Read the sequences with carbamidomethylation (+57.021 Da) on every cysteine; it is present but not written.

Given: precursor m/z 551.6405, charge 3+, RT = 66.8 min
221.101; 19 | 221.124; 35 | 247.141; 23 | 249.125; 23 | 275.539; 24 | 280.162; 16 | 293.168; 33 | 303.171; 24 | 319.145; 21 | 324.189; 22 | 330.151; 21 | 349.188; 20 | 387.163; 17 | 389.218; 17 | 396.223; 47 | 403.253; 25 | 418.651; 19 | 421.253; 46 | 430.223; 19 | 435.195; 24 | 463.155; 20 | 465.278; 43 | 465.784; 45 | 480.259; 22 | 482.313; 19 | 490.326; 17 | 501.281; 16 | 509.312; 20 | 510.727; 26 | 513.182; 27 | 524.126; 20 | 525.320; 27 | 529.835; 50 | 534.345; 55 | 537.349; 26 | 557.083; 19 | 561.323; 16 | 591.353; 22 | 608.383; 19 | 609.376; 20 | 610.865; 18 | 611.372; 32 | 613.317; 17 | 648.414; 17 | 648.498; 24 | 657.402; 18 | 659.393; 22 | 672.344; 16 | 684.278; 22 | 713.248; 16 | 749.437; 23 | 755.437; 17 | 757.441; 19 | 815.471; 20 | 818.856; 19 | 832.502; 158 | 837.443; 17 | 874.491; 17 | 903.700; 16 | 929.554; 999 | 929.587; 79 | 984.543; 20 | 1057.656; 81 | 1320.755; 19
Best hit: FTSPYKPGQILVFR
Reliability: confident, 99%
Molecular formula: C80H121N19O19; Precursor mass error: -5.4 ppm; Precursor neutral mass: 1651.900 Da; Order taken from the database: F1-T2, G8-I10, V12-R14
Annotated peaks:
221.101; 19 (?) | 221.124; 35 (a2) | 247.141; 23 (?) | 249.125; 23 (b2) | 275.539; 24 (?) | 280.162; 16 (?) | 293.168; 33 (?) | 303.171; 24 (?) | 319.145; 21 (?) | 324.189; 22 (?) | 330.151; 21 (?) | 349.188; 20 (?) | 387.163; 17 (?) | 389.218; 17 (internal PYK) | 396.223; 47 (internal PGQI) | 403.253; 25 (?) | 418.651; 19 (?) | 421.253; 46 (y3) | 430.223; 19 (?) | 435.195; 24 (?) | 463.155; 20 (?) | 465.278; 43 (y8^2+) | 465.784; 45 (y8^2+ isotope) | 480.259; 22 (?) | 482.313; 19 (?) | 490.326; 17 (?) | 501.281; 16 (?) | 509.312; 20 (internal PGQIL) | 510.727; 26 (?) | 513.182; 27 (?) | 524.126; 20 (?) | 525.320; 27 (?) | 529.835; 50 (?) | 534.345; 55 (y4) | 537.349; 26 (?) | 557.083; 19 (?) | 561.323; 16 (?) | 591.353; 22 (?) | 608.383; 19 (internal PGQILV) | 609.376; 20 (?) | 610.865; 18 (y10^2+) | 611.372; 32 (?) | 613.317; 17 (?) | 648.414; 17 (?) | 648.498; 24 (?) | 657.402; 18 (?) | 659.393; 22 (y11^2+) | 672.344; 16 (?) | 684.278; 22 (?) | 713.248; 16 (?) | 749.437; 23 (?) | 755.437; 17 (?) | 757.441; 19 (?) | 815.471; 20 (y7-NH3) | 818.856; 19 (?) | 832.502; 158 (y7) | 837.443; 17 (?) | 874.491; 17 (?) | 903.700; 16 (?) | 929.554; 999 (y8) | 929.587; 79 (?) | 984.543; 20 (?) | 1057.656; 81 (y9) | 1320.755; 19 (?)

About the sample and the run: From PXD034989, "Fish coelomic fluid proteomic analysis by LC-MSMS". The digestion used trypsin. The instrument in this experiment was timsTOF Pro.